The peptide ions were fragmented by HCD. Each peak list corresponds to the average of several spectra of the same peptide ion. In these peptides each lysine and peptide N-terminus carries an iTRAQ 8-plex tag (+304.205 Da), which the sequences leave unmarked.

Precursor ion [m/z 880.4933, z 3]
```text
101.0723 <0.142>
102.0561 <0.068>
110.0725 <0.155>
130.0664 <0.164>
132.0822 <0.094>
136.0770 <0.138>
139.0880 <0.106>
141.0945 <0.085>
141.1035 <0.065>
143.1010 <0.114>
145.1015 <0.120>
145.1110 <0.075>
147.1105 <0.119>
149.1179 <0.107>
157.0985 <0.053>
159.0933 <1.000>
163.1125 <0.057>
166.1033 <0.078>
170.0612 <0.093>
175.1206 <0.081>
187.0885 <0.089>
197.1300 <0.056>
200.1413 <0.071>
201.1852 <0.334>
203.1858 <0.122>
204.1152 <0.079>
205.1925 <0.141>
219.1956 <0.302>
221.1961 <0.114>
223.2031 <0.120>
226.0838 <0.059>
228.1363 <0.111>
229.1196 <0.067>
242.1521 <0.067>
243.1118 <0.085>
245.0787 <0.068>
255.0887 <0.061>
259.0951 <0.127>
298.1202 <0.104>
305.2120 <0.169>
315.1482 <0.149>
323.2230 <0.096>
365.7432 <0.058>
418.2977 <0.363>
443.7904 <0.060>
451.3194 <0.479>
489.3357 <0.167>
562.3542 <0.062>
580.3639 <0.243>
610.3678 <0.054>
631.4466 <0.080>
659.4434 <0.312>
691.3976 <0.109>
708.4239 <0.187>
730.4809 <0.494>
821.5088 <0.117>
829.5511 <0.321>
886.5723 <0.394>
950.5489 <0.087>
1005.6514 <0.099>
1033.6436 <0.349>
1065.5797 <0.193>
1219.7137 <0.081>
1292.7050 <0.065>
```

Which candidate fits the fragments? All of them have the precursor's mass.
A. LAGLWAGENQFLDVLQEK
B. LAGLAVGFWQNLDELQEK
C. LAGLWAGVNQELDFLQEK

(B)

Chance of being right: 99%
Identified fragments: y1 +K (451.3194), y2 +E (580.3639), y3 +Q (708.4239), y4 +L (821.5088), y5 +E (950.5489), y6 +D (1065.5797), y8 +NL (1292.7050), b1 +L (418.2977), b2 +A (489.3357), b4 +GL (659.4434), b5 +A (730.4809), b6 +V (829.5511), b7 +G (886.5723), b8 +F (1033.6436), b9 +W (1219.7137), y2-H2O (562.3542), y3-NH3 (691.3976), a4 (631.4466), a8 (1005.6514), VG internal (157.0985), NL-CO internal (200.1413), NL internal (228.1363), LD internal (229.1196), LQ internal (242.1521), QN internal (243.1118), DE internal (245.0787), WQ internal (315.1482), imm(Q) (101.0723), imm(E) (102.0561), imm(W) (159.0933), intact tag (305.2120)